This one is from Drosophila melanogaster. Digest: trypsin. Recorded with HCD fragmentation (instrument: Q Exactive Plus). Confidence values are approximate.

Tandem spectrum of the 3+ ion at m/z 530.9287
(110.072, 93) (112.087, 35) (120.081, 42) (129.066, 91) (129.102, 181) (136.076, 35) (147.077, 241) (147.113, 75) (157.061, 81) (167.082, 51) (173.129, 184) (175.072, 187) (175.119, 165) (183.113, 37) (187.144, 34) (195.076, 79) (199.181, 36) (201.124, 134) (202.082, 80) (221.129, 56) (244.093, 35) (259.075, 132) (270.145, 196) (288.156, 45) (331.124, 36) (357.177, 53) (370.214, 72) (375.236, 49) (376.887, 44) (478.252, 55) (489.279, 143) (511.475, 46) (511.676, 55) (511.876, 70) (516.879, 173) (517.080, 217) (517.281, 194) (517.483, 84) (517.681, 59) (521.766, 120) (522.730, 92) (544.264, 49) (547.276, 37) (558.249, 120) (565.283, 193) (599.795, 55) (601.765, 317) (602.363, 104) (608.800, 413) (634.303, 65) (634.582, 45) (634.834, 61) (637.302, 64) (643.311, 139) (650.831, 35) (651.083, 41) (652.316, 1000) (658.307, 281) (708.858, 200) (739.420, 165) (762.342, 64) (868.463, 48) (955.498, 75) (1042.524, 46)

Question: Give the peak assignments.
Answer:
m/z 175.119: y1 +R
m/z 375.236: y3 +SI
m/z 489.279: y4 +N
m/z 602.363: y5 +L
m/z 739.420: y6 +H
m/z 370.214: y6 2+
m/z 868.463: y7 +E
m/z 955.498: y8 +S
m/z 478.252: y8 2+
m/z 1042.524: y9 +S
m/z 521.766: y9 2+
m/z 565.283: y10 2+ +S
m/z 608.800: y11 2+ +S
m/z 652.316: y12 2+ +S
m/z 708.858: y13 2+ +I
m/z 175.072: b2 +SS
m/z 288.156: b3 +I
m/z 599.795: y11-H2O 2+
m/z 643.311: y12-H2O 2+
m/z 157.061: b2-H2O
m/z 270.145: b3-H2O
m/z 357.177: b4-H2O
m/z 147.077: a2
m/z 173.129: int(SI-CO)
m/z 183.113: int(SI-H2O)
m/z 201.124: int(SI)
m/z 202.082: int(NS)
m/z 110.072: Imm-H
m/z 112.087: Imm-R-NH3

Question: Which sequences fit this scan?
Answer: SSISSSSSEHLNSIR (confidence 99%)

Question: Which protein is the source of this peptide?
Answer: LD45758p (MICAL-like, Q9VU34), residues 561 to 575.

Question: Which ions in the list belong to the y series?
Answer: y1, y3, y4, y5, y6, y7, y8, y9, y10, y11, y12 and y13.